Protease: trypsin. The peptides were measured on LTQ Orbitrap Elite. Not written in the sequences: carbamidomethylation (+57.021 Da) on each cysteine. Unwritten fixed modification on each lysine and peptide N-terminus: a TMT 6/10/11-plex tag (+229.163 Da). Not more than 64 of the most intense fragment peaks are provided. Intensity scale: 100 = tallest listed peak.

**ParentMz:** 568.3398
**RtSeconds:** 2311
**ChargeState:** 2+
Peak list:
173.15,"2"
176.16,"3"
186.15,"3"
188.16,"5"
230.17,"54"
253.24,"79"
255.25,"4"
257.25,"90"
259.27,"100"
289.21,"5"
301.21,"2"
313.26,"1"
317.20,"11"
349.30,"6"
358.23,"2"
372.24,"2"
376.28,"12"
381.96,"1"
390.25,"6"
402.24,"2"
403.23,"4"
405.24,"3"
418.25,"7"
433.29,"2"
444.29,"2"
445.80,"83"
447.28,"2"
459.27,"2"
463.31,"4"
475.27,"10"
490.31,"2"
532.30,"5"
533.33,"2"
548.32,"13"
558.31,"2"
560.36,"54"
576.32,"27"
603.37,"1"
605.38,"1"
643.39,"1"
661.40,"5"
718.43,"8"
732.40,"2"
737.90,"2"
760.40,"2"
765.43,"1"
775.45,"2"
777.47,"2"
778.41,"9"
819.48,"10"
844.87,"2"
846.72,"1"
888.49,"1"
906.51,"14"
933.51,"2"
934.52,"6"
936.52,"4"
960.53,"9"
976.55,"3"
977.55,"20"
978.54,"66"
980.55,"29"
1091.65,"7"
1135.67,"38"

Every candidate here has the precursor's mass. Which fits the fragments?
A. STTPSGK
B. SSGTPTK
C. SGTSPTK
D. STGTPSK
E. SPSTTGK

Answer: D

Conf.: firm, 99%
Fragment assignments:
230.17,tag ion
289.21,a1
317.20,b1
376.28,y1
390.25,a2
418.25,b2
447.28,a3
463.31,y2
475.27,b3
548.32,a4
558.31,b4-H2O
560.36,y3
576.32,b4
643.39,y4-H2O
661.40,y4
718.43,y5
732.40,a6
760.40,b6
819.48,y6
1135.67,precursor